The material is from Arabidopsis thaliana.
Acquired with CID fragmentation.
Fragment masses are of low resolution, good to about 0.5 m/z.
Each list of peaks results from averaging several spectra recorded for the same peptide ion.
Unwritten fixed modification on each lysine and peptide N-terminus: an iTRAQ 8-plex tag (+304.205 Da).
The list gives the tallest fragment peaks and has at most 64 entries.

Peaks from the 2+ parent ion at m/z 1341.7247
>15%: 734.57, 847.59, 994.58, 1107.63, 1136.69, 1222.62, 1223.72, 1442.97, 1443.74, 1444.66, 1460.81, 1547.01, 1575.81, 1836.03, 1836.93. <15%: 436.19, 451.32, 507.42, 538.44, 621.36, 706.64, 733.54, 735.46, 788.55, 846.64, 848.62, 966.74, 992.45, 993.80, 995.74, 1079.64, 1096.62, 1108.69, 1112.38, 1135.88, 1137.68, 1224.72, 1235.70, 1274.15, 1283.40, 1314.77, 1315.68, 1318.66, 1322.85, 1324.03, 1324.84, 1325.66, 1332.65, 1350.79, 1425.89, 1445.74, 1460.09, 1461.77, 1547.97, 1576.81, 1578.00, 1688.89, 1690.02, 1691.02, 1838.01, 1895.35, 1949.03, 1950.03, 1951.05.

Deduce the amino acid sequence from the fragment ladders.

From precursor m/z 1341.7247 and charge 2+, the neutral mass comes to 2681.435 Da.

y-ion ladder, read starting at the C-terminus, from H2O plus a proton (19.018):
y1 451.32: +432.30 = K(+304.21)
y2 538.44: +87.12 = S
y(n) 992.45: +454.01 = a gap of unknown composition
y(n) 1136.69: +144.24 = tentatively G + S, order unknown
y(n) 1235.70: +99.01 = V
y(n) 1460.81: +225.11 = tentatively P + Q, order unknown
y(n) 1575.81: +115.00 = D
y(n) 1688.89: +113.08 = L/I
y(n) 1836.03: +147.14 = F
y(n) 1949.03: +113.00 = L/I
Last y ion to MH+: 733.41 = a gap of unknown composition

b ions: N-terminus first, starting mass one proton (1.007):
b1 436.19: +435.18 = M with the terminal +304.21
b2 507.42: +71.23 = A
b3 621.36: +113.94 = N
b4 734.57: +113.21 = L/I
b5 847.59: +113.02 = L/I
b6 994.58: +146.99 = F
b7 1107.63: +113.05 = L/I
b8 1222.62: +114.99 = D
b9 1350.79: +128.17 = Q
b11 1547.01: +196.22 = tentatively P + V, order unknown

Joining the ladders at b 1350.79 and y 1235.70: 96.96 = P

What the steps support is MANLLFLDQPV[144.24 Da][454.01 Da]SK; they leave the rest open. I and L are not distinguished.

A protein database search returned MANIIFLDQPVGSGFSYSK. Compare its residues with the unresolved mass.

- GS: calculated 144.053, observed 144.24
- GFSY: calculated 454.185, observed 454.01
Calculated mass 2681.435 Da; observed 2681.435 Da.

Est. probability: 99%
Fragment ions: b8+ = 1222.62, y11-NH3+ = 1443.74, b8+ 13C = 1223.72, y11-NH3+ 13C = 1444.66, b5+ = 847.59, b4+ = 734.57, y8+ = 1136.69, b6+ = 994.58, y11+ = 1460.81, y14+ = 1836.03, b7+ = 1107.63, y12+ = 1575.81, y14+ 13C = 1836.93, b11+ = 1547.01, b3+ = 621.36, y10-H2O+ = 1314.77, y11+ 13C = 1461.77, y1+ = 451.32, y8+ 13C = 1137.68, y13+ 13C = 1690.02, b5+ 13C = 848.62, y12+ 13C = 1576.81, y13+ = 1688.89, b7+ 13C = 1108.69, y6+ = 992.45, y15+ = 1949.03, b6+ 13C = 995.74, b4+ 13C = 735.46, b1+ = 436.19, b11+ 13C = 1547.97, b9+ = 1350.79, a9+ = 1322.85, b2+ = 507.42, y2+ = 538.44, y9+ = 1235.70